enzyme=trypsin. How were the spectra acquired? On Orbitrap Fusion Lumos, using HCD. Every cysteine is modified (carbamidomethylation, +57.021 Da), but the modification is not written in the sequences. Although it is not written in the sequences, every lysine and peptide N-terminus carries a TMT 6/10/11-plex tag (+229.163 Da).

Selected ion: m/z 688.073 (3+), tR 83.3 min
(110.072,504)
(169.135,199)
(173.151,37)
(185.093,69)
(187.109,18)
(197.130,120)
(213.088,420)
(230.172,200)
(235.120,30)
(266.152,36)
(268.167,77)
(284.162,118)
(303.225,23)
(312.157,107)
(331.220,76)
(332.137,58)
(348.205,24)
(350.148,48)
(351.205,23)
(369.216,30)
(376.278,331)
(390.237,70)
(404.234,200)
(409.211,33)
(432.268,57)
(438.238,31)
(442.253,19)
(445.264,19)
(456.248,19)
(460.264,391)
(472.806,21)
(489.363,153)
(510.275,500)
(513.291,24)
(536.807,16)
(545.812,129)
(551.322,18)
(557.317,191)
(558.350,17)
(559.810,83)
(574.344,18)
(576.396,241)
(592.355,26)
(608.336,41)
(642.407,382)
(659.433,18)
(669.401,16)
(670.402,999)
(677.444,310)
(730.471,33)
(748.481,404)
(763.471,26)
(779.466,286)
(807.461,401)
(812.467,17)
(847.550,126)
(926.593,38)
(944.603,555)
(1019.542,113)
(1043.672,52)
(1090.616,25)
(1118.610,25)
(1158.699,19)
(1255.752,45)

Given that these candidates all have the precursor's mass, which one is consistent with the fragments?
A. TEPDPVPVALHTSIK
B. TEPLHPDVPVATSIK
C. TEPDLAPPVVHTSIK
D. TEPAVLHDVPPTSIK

B; TEPLHPDVPVATSIK.

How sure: very strong
Ions assigned:
ion	m/z
y1	376.278
y2	489.363
y3	576.396
y4	677.444
y5	748.481
y6	847.550
y7	944.603
y7++	472.806
y8	1043.672
y9	1158.699
y10	1255.752
b1	331.220
b2	460.264
b3	557.317
b4	670.402
b5	807.461
b5++	404.234
b7	1019.542
b7++	510.275
b8	1118.610
b8++	559.810
b9++	608.336
y4-H2O	659.433
y5-H2O	730.471
y7-H2O	926.593
b2-H2O	442.253
a1	303.225
a2	432.268
a4	642.407
a5	779.466
a8	1090.616
VP-CO internal	169.135
PD-CO internal	185.093
VP internal	197.130
PD internal	213.088
HP internal	235.120
PVA internal	268.167
PDV internal	312.157
PLH internal	348.205
HPD internal	350.148
PVAT internal	369.216
PDVP internal	409.211
PVATS internal	456.248
H immonium	110.072
intact tag	230.172